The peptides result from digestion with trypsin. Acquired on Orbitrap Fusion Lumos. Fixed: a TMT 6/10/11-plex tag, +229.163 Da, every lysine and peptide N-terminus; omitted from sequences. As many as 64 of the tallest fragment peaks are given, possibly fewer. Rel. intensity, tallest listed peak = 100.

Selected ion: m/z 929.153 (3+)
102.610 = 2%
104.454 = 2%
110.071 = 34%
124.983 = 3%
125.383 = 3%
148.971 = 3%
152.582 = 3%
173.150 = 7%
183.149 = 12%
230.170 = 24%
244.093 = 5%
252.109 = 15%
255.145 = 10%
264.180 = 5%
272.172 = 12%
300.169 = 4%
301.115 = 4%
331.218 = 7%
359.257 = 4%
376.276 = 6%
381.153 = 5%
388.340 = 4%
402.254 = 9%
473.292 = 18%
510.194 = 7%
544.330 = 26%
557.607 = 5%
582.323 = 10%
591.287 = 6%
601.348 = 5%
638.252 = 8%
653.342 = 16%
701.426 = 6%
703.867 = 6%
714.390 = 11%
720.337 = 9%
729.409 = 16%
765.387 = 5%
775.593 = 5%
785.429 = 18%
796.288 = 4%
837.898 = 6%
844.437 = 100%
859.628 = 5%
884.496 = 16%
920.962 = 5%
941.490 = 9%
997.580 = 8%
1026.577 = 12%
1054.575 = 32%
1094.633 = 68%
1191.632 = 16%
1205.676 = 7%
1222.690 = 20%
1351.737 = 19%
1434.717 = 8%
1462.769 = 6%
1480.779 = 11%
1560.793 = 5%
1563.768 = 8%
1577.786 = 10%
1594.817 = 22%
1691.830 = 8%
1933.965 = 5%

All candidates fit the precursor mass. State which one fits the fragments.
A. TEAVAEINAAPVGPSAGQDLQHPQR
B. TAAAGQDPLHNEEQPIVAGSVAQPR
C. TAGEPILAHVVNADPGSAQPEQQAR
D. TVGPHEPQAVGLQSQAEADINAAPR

B
Looking at matched b and y ions, we get 1 for A, 24 for B, 2 for C and 2 for D.

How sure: 99%
Assigned peaks:
110.07,imm. H
230.17,tag ion
244.09,int QD
252.11,int HN
255.15,y2-NH3
272.17,y2
301.12,int GQD
331.22,b1
381.15,int HNE
402.25,b2
473.29,b3
510.19,int HNEE
544.33,b4
591.29,int PLHNE
601.35,b5
653.34,b11++
714.39,y7
720.34,int PLHNEE
729.41,b6
785.43,y8
837.90,b14-NH3++
844.44,b7
884.50,y9
941.49,b8
997.58,y10
1026.58,a9
1054.58,b9
1094.63,y11
1191.63,b10
1205.68,y12-NH3
1222.69,y12
1351.74,y13
1434.72,b12
1462.77,y14-H2O
1480.78,y14
1563.77,b13
1577.79,y15-NH3
1594.82,y15
1691.83,b14